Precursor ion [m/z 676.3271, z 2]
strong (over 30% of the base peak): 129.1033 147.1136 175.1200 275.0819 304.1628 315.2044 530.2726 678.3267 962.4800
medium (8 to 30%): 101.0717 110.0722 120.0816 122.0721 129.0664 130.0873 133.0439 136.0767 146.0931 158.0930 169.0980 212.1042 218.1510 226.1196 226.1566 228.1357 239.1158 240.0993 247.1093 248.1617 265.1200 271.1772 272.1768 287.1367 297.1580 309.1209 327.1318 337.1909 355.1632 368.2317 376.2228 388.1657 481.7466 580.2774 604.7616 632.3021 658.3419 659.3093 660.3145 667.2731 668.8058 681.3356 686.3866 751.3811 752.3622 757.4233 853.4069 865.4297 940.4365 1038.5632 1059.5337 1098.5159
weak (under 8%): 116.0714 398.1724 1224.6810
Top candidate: EYPPNEATTTTK [high, 99%]
Mods: none | Calculated monoisotopic mass: 1350.6303 Da | Backbone bonds with an ion: 6 of 11 | Protein match: NAD(P)H-hydrate epimerase (CAALFM_C102220CA, Q59VX9) | Protein positions: 48-59 | Species: Candida albicans | Neutral mass: 1350.640 Da | Order not shown by the fragments: E1-Y2, E6-T10
Assignments:
- 129.1033: y1-H2O
- 130.0873: y1-NH3
- 136.0767: imm(Y)
- 147.1136: y1
- 248.1617: y2
- 265.1200: a2
- 481.7466: y9 2+
- 530.2726: y10 2+
- 751.3811: y7
- 865.4297: y8
- 962.4800: y9
- 1059.5337: y10

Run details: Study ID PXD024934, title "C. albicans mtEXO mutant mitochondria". The sample was sourced from Candida albicans. Recorded for this sample: material: isolated mitochondria; extract: FASP trypsin digest. Digestion of the proteins employed trypsin. Setup: LTQ Orbitrap Elite, HCD.